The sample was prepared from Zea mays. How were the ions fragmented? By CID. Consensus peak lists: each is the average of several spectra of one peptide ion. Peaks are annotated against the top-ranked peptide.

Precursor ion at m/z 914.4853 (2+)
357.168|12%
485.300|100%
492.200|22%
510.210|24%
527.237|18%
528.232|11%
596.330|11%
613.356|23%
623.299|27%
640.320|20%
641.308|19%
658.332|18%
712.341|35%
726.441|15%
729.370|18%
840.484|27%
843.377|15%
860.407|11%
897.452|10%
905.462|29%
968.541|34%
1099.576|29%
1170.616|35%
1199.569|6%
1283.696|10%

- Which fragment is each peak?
  y4 485.300
y5 613.356
y6 726.441
y7 840.484
y8 968.541
y9 1099.576
y10 1170.616
y11 1283.696
b3 357.168
b6 658.332
b7 729.370
b8 860.407
y5-NH3 596.330
b5-H2O 527.237
b6-H2O 640.320
b6-NH3 641.308
b7-NH3 712.341
b8-NH3 843.377
parent-H2O++ 905.462
b5-H2O M+1 528.232

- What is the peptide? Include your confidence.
  QVESTLAMQNLQPQIK
Certainty: confident
Other contenders: nothing close

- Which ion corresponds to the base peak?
  The identity of the m/z 485.300 peak is y4: the last 4 residues (PQIK), charge 1+.

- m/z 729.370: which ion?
  It is b7 at m/z 729.370: the first 7 residues (QVESTLA), charge 1+.

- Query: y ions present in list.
  y4, y5, y6, y7, y8, y9, y10 and y11.